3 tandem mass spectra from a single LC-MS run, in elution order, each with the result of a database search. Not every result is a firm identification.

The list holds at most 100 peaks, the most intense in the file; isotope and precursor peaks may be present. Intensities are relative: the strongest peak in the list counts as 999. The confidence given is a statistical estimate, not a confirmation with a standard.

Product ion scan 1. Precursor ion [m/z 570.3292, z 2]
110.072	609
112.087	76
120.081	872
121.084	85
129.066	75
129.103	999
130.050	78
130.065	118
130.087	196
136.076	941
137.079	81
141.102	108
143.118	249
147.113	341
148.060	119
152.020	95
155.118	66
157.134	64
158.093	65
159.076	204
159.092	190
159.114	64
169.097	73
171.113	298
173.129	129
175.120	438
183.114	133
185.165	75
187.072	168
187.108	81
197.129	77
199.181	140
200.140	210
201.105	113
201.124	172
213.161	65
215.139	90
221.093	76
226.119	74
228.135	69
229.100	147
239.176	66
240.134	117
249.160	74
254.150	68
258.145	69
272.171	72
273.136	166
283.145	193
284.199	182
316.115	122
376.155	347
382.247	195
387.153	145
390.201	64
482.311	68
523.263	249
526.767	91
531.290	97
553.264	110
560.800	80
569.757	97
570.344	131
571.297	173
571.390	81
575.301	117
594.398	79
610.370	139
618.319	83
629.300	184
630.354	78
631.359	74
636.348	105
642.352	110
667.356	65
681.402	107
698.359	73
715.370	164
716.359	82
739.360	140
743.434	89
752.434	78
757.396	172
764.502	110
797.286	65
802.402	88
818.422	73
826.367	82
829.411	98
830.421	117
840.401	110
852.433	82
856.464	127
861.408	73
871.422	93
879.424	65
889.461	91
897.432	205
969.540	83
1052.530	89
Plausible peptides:
  VAIVKPGVPME - 0.90
Matched intensity: 13%
Bonds covered: 6 of 10
From protein: Hypoxia up-regulated protein 1 (HYOU1, Q9Y4L1)
Order not shown by the fragments: V1-A2, P6-V8, P9-M10
Fragment ions:
mz,ion
130.050,y1-H2O
143.118,a2
148.060,y1
171.113,b2
284.199,b3
376.155,y3
629.300,y6
757.396,y7
764.502,b8
856.464,y8
969.540,y9

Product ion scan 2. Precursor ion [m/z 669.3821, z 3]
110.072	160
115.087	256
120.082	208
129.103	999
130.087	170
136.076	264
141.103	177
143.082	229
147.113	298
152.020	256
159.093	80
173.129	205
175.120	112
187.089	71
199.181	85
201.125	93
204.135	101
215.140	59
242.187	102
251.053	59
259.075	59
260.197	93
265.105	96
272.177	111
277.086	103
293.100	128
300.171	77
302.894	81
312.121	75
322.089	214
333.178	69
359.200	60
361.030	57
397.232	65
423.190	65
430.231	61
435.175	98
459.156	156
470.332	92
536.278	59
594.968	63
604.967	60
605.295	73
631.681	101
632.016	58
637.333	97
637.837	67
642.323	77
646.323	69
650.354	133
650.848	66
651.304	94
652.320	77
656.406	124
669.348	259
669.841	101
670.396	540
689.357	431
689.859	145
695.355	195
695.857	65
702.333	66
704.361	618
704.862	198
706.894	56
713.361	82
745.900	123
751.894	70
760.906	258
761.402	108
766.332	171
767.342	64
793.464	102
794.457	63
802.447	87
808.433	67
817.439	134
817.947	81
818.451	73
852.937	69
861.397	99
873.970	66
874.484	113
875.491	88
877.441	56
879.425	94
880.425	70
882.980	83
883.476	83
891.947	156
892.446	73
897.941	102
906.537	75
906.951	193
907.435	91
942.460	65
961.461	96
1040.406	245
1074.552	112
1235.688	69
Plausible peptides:
  IKEGETITEVIHGEPIIK - 0.90
Matched intensity: 23%
Bonds covered: 10 of 17
From protein: Periostin (POSTN, Q15063)
Order not shown by the fragments: E3-I7, T8-V10, G13-E14
Fragment ions:
mz,ion
110.072,imm(H)
129.103,y1-H2O
130.087,y1-NH3
147.113,y1
242.187,b2
260.197,y2
397.232,y7^2
470.332,y4
631.681,y17^3
632.016,y17^3 M+1
656.406,y6
793.464,y7
808.433,b15-H2O^2
817.439,b15^2
817.947,b15^2 M+1
818.451,b15^2 M+2
873.970,b16^2
882.980,y16^2
883.476,y16^2 M+1
906.537,y8
1235.688,y11

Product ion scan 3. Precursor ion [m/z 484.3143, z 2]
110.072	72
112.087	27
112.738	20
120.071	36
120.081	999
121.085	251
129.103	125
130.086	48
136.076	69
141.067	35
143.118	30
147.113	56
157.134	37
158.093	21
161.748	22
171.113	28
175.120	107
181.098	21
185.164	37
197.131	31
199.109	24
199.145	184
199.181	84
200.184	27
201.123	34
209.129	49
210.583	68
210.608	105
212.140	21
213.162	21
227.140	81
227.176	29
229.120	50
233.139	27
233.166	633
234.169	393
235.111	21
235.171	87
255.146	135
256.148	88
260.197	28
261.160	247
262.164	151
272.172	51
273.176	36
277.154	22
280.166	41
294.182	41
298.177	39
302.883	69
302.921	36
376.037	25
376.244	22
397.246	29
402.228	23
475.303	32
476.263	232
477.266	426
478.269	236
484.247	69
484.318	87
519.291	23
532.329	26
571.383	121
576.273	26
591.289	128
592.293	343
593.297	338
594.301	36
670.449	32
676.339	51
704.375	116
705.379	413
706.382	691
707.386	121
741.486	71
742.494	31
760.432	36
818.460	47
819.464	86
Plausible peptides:
  (+26)-VTAVPTLLK - 0.40
  none of these - 0.60
Fragment ions:
mz,ion
129.103,y1-H2O
130.086,y1-NH3
147.113,y1
199.145,a2
209.129,b2-H2O
227.140,b2
260.197,y2
280.166,b3-H2O
298.177,b3
397.246,b4
571.383,y5
670.449,y6
741.486,y7
742.494,y7 M+1

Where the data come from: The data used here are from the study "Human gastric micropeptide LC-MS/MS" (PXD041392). Species: Homo sapiens. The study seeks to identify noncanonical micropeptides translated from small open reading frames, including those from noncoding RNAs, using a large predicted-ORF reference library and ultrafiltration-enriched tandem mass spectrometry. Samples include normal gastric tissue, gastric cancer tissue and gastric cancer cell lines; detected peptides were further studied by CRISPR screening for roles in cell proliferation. The sample was digested using trypsin. Spectra were acquired by HCD fragmentation; the instrument was Orbitrap Fusion Lumos.